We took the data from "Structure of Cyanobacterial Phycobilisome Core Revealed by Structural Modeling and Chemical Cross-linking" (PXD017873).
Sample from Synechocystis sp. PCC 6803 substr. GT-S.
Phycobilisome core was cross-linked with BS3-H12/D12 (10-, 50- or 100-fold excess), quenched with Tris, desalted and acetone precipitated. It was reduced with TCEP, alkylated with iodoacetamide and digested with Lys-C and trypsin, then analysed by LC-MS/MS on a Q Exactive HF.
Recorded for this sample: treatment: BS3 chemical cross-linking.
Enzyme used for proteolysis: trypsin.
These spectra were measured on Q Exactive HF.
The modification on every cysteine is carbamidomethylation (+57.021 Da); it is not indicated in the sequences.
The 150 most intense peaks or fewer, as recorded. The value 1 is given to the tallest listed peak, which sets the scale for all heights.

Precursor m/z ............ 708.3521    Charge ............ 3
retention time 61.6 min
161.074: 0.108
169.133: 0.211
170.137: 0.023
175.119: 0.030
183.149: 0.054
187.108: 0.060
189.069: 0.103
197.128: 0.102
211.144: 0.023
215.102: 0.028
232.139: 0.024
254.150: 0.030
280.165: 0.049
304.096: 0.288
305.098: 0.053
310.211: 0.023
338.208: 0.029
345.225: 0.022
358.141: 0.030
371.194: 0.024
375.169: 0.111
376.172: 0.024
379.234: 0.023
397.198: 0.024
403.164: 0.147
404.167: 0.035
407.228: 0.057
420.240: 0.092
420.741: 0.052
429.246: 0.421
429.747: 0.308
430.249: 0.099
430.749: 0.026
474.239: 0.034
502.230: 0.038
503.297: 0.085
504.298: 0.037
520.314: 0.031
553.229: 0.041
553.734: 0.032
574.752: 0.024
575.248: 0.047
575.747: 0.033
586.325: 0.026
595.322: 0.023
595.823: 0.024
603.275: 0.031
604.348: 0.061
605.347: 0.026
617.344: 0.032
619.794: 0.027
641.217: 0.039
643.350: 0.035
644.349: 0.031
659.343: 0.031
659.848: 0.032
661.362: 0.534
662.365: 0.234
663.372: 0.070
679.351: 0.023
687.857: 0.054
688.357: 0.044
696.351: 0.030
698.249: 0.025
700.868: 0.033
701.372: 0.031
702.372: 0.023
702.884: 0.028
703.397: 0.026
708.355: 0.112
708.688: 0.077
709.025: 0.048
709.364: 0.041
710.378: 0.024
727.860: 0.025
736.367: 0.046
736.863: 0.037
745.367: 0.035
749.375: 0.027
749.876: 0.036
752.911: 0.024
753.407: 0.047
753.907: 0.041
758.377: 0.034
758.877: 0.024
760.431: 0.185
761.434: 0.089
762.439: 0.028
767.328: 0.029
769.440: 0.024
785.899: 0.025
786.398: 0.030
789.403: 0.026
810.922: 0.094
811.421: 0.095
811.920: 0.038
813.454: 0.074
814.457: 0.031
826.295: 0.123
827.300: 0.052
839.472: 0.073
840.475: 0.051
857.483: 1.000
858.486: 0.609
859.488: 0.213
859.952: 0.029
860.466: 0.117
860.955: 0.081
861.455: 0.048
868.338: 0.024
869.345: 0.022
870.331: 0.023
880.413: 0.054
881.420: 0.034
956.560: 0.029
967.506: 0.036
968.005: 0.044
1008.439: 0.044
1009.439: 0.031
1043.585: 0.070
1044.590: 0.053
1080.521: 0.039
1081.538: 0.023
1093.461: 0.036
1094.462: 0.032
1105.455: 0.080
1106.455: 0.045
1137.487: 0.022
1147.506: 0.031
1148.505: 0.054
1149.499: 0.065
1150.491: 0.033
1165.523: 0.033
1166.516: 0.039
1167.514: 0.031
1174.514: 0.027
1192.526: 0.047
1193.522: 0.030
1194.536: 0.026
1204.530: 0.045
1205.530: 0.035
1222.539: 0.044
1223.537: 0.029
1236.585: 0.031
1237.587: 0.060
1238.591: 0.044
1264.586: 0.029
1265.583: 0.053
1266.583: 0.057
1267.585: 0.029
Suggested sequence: GMDVVDTGAPISVPVGTGTLGR + an aluminium ion in place of three protons (+23.958 Da) (site open) (prob. 90%)
Protein's organism: Synechocystis sp.
Measured neutral mass: 2122.034 Da
Peak labels: 161.074: a(2) | 169.133: int(VP-CO) | 170.137: int(VP-CO) 13C | 175.119: y(1) | 183.149: int(PI-CO) | 187.108: int(SV) | 189.069: b(2) | 197.128: int(VP) | 211.144: int(PI) | 215.102: int(DV) | 232.139: y(2) | 254.150: int(PVG) | 304.096: b(3) | 305.098: b(3) 13C | 345.225: y(3) | 375.169: a(4) | 376.172: a(4) 13C | 403.164: b(4) | 404.167: b(4) 13C | 420.240: y(9)-H2O(2+) | 420.741: y(9)-H2O(2+) 13C | 429.246: y(9)(2+) | 429.747: y(9)(2+) 13C | 430.249: y(9)(2+) 13C2 | 430.749: y(9)(2+) 13C3 | 474.239: a(5) | 502.230: b(5) | 503.297: y(5) | 504.298: y(5) 13C | 586.325: y(6)-H2O | 641.217: b(6) | 643.350: y(7)-H2O | 661.362: y(7) | 662.365: y(7) 13C | 663.372: y(7) 13C2 | 708.355: parent(3+) | 708.688: parent(3+) 13C | 709.025: parent(3+) 13C2 | 709.364: parent(3+) 13C3 | 760.431: y(8) | 761.434: y(8) 13C | 762.439: y(8) 13C2 | 839.472: y(9)-H2O | 840.475: y(9)-H2O 13C | 857.483: y(9) | 858.486: y(9) 13C | 859.488: y(9) 13C2 | 870.331: b(9) | 956.560: y(10) | 1043.585: y(11) | 1044.590: y(11) 13C